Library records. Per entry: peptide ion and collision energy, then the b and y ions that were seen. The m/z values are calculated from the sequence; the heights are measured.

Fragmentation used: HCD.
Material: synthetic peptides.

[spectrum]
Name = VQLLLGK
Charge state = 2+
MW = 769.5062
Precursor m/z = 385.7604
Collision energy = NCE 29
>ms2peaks
  147.113,12 <y1>
  204.134,58 <y2>
  215.655,1 <y4²⁺>
  228.134,49 <b2>
  317.218,69 <y3>
  336.226,2 <y6²⁺>
  341.218,9 <b3>
  430.302,32 <y4>
  454.302,1 <b4>
  543.386,100 <y5>
  671.445,36 <y6>

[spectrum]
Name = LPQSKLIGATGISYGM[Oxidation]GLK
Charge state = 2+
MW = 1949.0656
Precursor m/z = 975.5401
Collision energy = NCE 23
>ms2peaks
  554.330,37 <b5>
  667.414,47 <b6>
  771.371,32 <y7>
  780.498,96 <b7>
  870.472,40 <y17²⁺>
  902.487,24 <b18²⁺>
  908.556,38 <b9>
  918.998,32 <y18²⁺>
  941.476,34 <y9>
  1009.604,13 <b10>
  1042.524,34 <y10>
  1113.561,21 <y11>
  1170.582,100 <y12>
  1179.710,30 <b12>
  1283.666,45 <y13>
  1396.750,12 <y14>

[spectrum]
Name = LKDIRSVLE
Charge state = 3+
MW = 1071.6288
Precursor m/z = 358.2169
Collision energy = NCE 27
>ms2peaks
  148.060,100 <y1>
  261.145,7 <y2>
  358.719,4 <y6²⁺>
  406.753,5 <b7²⁺>
  480.280,47 <y8²⁺>
  716.430,9 <y6>
  812.499,25 <b7>

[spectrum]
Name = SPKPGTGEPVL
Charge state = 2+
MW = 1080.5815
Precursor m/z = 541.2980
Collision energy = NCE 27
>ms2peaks
  132.102,13 <y1>
  185.092,6 <b2>
  231.170,3 <y2>
  313.187,13 <b3>
  328.223,60 <y3>
  377.690,11 <b8²⁺>
  410.240,19 <b4>
  426.217,84 <b9²⁺>
  475.751,26 <b10²⁺>
  497.782,4 <y10²⁺>
  568.309,4 <b6>
  625.330,4 <b7>
  754.373,100 <b8>
  769.409,16 <y8>
  897.504,4 <y9>
  950.494,20 <b10>

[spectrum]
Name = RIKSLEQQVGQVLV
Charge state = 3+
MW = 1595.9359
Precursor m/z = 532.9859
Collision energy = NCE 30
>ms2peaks
  118.086,11 <y1>
  231.170,23 <y2>
  270.192,4 <b2>
  330.239,1 <y3>
  398.287,2 <b3>
  428.256,1 <b7²⁺>
  485.319,1 <b4>
  492.285,10 <b8²⁺>
  541.819,21 <b9²⁺>
  570.330,19 <b10²⁺>
  598.404,1 <b5>
  634.359,100 <b11²⁺>
  683.894,47 <b12²⁺>
  727.446,3 <b6>
  740.436,3 <b13²⁺>
  855.505,2 <b7>
  983.563,3 <b8>
  999.547,1 <y9>
  1082.632,2 <b9>
  1139.653,2 <b10>
  1267.712,2 <b11>